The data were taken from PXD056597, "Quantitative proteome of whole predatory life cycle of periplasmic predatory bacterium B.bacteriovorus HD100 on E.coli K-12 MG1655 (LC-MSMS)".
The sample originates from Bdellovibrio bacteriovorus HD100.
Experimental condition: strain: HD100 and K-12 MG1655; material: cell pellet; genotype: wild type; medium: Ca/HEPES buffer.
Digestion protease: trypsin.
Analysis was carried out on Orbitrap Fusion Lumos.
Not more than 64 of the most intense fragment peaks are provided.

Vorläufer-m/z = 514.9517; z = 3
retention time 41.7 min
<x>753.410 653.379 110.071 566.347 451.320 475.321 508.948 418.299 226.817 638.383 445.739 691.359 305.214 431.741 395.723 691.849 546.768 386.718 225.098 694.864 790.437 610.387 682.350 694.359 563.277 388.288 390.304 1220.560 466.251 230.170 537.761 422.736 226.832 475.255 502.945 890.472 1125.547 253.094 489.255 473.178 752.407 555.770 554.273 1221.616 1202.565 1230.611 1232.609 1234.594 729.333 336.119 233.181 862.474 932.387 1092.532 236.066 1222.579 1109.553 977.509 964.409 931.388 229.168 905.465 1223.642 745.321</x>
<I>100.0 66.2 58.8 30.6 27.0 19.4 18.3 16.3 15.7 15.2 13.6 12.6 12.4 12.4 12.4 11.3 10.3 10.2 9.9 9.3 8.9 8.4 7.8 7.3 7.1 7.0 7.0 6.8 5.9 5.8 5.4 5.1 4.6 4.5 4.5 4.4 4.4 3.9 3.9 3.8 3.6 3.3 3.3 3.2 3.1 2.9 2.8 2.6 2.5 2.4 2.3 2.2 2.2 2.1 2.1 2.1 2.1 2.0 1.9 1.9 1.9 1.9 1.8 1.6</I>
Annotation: 451.320 = y1+ +K[TMTpro], 566.347 = y2+ +D, 653.379 = y3+ +S, 790.437 = y4+ +H, 395.723 = y4++, 905.465 = y5+ +D, 1125.547 = y7+ +GY, 563.277 = y7++, 418.299 = b1+ +[TMTpro]-I, 475.321 = b2+ +G, 638.383 = b3+ +Y, 753.410 = b4+ +D, 890.472 = b5+ +H, 445.739 = b5++, 977.509 = b6+ +S, 489.255 = b6++, 1092.532 = b7+ +D, 546.768 = b7++, 386.718 = y4-H2O++, 554.273 = y7-H2O++, 537.761 = b7-H2O++, 390.304 = a1+, 610.387 = a3+, 862.474 = a5+, 508.948 = p-H2O+++, 225.098 = HS internal, 253.094 = DH internal, 336.119 = GYD internal, 473.178 = GYDH internal, 110.071 = Imm-H, 305.214 = tag ion
Possible identities:
  [TMTpro]-IGYDHSDK[TMTpro] (99%)
Calculated monoisotopic mass: 1541.8335 Da; Bond coverage: 7 of 7; Source protein: S-adenosylmethionine synthase (metK, Q6MPK2); Position in protein: 76-83; Organism: Bdellovibrio bacteriovorus